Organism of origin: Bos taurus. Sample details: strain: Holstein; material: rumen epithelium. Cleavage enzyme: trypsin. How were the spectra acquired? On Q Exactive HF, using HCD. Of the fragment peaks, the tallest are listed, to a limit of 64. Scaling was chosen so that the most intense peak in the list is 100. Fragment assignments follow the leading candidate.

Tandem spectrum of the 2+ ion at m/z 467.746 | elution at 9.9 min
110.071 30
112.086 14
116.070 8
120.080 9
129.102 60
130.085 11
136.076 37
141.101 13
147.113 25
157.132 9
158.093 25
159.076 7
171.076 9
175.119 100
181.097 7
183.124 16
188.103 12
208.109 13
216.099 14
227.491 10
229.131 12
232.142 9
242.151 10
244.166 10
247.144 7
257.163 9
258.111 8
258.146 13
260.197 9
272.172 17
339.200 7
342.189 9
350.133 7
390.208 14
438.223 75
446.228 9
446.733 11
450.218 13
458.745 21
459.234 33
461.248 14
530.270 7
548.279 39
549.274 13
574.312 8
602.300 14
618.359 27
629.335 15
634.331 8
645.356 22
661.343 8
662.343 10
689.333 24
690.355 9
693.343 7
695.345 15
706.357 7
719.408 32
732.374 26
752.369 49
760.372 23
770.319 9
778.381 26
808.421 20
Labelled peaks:
* 175.119 = y1
* 752.369 = y8
* 548.279 = y6
* 459.234 = prec-NH3²⁺
* 732.374 = a8
* 158.093 = y1-NH3
* 689.333 = b7
* 760.372 = b8
* 458.745 = prec-H2O²⁺
* 183.124 = b1
* 695.345 = y7
* 602.300 = b6
* 461.248 = y5
* 390.208 = y4
* 216.099 = internal SAG
* 112.086 = imm(R-NH3)
* 229.131 = y2-NH3
* 120.080 = imm(F)
* 574.312 = a6
* 661.343 = a7
* 530.270 = y6-H2O
Match: (+26)-RGFSAGSAR (prob. 90%)
Matched intensity: 42%
Observed mass: 933.477 Da